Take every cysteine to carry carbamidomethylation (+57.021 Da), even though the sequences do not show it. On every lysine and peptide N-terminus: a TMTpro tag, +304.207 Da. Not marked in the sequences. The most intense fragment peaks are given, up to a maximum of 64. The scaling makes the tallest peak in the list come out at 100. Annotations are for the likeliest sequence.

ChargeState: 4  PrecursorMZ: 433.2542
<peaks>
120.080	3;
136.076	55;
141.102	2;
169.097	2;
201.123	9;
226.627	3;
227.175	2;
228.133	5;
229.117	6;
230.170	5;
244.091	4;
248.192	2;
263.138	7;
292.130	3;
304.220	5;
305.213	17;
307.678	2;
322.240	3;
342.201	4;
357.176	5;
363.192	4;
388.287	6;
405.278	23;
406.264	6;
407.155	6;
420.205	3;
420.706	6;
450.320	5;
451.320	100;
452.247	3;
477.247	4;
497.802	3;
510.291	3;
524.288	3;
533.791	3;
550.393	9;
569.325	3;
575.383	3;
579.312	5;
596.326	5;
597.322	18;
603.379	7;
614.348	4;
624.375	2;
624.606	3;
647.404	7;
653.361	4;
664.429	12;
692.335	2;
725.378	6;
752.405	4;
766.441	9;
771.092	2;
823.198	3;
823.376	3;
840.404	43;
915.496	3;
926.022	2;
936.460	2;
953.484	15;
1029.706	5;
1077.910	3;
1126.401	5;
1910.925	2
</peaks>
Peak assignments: [(451.320, "y1"), (550.393, "y2"), (664.429, "y3"), (597.322, "b2"), (725.378, "b3"), (840.404, "b4"), (953.484, "b5"), (647.404, "y3-NH3"), (579.312, "b2-H2O"), (823.376, "b4-NH3"), (936.460, "b5-NH3"), (406.264, "a1"), (569.325, "a2"), (201.123, "int DL-CO"), (227.175, "int LL"), (228.133, "int LN"), (229.117, "int DL"), (244.091, "int QD"), (292.130, "int YQ"), (342.201, "int DLL"), (357.176, "int QDL"), (407.155, "int YQD"), (136.076, "imm(Y)"), (305.213, "cleaved tag")]
Best hit: EYQDLLNVK
Confidence in the match: confident, 99%
Elemental formula: C66[13C]14H130N14[15N]4O23
Theoretical neutral mass: 1728.9907 Da
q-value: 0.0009
Precursor neutral mass: 1728.988 Da
Residues whose order the peaks leave open: E1-Y2

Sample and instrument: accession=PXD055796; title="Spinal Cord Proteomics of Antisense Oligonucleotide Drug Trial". The biological material was derived from Homo sapiens. Sample conditions: run type: fraction series; material: spinal cord tissue; extract: high-pH reversed-phase peptide fraction; fraction: 86. Enzyme: trypsin. Instrument: Orbitrap Astral; fragmentation: HCD.